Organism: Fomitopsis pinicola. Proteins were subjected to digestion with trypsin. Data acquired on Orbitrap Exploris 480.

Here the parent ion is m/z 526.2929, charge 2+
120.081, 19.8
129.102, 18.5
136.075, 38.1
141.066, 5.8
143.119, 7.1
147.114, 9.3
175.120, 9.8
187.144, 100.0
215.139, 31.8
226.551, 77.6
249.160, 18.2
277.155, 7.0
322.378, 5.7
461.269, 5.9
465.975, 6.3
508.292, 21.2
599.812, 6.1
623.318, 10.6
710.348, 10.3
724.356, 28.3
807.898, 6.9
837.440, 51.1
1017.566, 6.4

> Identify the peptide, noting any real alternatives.
1. TILTDGYIR | confident

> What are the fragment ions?
187.144	a2
837.440	y7
136.075	imm. Y
215.139	b2
724.356	y6
508.292	y4
249.160	YI-CO internal
623.318	y5
175.120	y1
277.155	YI internal

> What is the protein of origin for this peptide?
RNA polymerase II-associated protein (FOMPIDRAFT_1057960, S8EHX0, Fomitopsis schrenkii), residues 338 to 346.

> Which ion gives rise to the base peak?
The annotation at m/z 187.144 is a2, which stands for the first 2 residues (TI), charge 1+, minus CO.